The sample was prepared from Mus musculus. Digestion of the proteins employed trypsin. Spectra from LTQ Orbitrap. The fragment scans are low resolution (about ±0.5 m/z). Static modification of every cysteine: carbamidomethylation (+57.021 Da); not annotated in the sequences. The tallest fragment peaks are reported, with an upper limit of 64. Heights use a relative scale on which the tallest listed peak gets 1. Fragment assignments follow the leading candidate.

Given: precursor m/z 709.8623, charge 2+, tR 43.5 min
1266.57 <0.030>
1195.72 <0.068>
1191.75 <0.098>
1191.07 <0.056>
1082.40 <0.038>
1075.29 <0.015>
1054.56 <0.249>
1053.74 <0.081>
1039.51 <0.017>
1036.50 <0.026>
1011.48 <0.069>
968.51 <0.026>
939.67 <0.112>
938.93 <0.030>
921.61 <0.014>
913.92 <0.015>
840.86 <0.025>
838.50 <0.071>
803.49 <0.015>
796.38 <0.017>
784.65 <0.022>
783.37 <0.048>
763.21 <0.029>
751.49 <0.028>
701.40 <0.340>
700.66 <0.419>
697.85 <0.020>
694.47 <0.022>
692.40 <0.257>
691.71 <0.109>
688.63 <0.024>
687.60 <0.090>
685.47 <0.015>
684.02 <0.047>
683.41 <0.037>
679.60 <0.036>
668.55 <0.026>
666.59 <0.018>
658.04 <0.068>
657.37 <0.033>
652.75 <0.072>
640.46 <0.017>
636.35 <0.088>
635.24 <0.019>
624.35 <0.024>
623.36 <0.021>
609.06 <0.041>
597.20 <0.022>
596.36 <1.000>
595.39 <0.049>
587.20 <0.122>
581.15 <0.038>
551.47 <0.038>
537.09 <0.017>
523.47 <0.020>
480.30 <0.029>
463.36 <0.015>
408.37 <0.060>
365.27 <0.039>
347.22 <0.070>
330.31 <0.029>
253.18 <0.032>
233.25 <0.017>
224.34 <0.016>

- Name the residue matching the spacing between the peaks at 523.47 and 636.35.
  The separation is 112.88, consistent with leucine or isoleucine (L/I) at residue mass 113.08.

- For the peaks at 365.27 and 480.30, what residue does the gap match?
  A difference of 115.03 is observed; it matches aspartate (D), residue mass 115.03.

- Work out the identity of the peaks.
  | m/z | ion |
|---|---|
| 347.22 | b3-H2O |
| 365.27 | b3 |
| 408.37 | y4 |
| 480.30 | b4 |
| 523.47 | y5 |
| 596.36 | y11 2+ |
| 636.35 | y6 |
| 700.66 | precursor-H2O 2+ |
| 751.49 | y7 |
| 783.37 | b7 |
| 838.50 | y8 |
| 939.67 | y9 |
| 1011.48 | b9 |
| 1036.50 | y10-H2O |
| 1054.56 | y10 |
| 1082.40 | b10 |
| 1191.75 | y11 |
| 1195.72 | b11 |
| 1266.57 | b12 |

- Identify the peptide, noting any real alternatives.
  1. NIHDTSDLDAIAK(+6.02) [0.99]

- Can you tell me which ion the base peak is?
  The peak at m/z 596.36 comes from y11 2+, that is, the last 11 residues (HDTSDLDAIAK), charge 2+.